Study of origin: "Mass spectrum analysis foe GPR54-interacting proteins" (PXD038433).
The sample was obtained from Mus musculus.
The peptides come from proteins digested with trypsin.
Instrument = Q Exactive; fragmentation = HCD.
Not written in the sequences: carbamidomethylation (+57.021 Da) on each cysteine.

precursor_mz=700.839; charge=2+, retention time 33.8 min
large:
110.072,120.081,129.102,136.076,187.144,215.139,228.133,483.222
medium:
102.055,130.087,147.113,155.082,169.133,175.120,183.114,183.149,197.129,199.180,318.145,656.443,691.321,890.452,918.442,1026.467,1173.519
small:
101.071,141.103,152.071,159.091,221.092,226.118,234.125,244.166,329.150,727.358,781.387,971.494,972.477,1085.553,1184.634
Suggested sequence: INFDKYHPGYF [99%]
Modifications: none; Elemental formula: C69H89N15O17; Theoretical neutral mass: 1399.6561 Da; Matched intensity: 39%; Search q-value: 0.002; Protein: Large ribosomal subunit protein uL15 (Rpl27a, P14115)
Ions assigned: {"136.076": "imm(Y)", "110.072": "imm(H)", "120.081": "imm(F)", "483.222": "y4", "228.133": "b2", "318.145": "int(PGY)", "1173.519": "y9", "918.442": "b7", "890.452": "a7", "1026.467": "y8", "329.150": "y2", "781.387": "b6"}